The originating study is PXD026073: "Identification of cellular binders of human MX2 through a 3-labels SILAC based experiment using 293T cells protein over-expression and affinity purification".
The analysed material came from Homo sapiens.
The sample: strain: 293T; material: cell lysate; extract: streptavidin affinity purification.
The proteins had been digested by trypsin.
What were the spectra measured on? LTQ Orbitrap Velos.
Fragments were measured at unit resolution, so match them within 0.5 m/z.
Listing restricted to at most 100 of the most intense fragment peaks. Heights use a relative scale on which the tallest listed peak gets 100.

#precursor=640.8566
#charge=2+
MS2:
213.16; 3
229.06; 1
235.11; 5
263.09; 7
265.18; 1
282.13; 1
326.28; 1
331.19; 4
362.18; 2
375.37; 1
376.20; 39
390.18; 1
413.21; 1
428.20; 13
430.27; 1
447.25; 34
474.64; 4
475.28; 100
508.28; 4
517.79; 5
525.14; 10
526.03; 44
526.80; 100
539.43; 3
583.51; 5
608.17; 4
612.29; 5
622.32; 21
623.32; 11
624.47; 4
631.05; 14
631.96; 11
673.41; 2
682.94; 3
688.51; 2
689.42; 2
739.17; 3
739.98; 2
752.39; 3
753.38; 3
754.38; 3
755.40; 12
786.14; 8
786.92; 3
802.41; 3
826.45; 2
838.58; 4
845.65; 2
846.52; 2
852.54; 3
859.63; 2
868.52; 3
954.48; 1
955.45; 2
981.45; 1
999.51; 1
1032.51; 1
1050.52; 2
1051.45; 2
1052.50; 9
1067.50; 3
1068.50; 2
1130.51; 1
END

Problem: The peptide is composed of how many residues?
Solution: Its length is 11 residues.

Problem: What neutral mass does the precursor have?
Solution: Applying (m/z − 1.00728) × 2 yields 1279.699 Da.

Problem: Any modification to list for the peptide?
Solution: Modified: yes (a SILAC label on K11).

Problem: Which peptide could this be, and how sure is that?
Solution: LDPSIFESLQK[Label:2H(4)], 99%

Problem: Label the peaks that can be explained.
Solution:
| m/z | ion |
|---|---|
| 608.17 | y5 |
| 755.40 | y6 |
| 868.52 | y7 |
| 955.45 | y8 |
| 1052.50 | y9 |
| 526.80 | y9²⁺ |
| 526.03 | b5 |
| 673.41 | b6 |
| 802.41 | b7 |
| 1130.51 | b10 |
| 508.28 | b5-H2O |

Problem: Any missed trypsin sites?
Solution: No.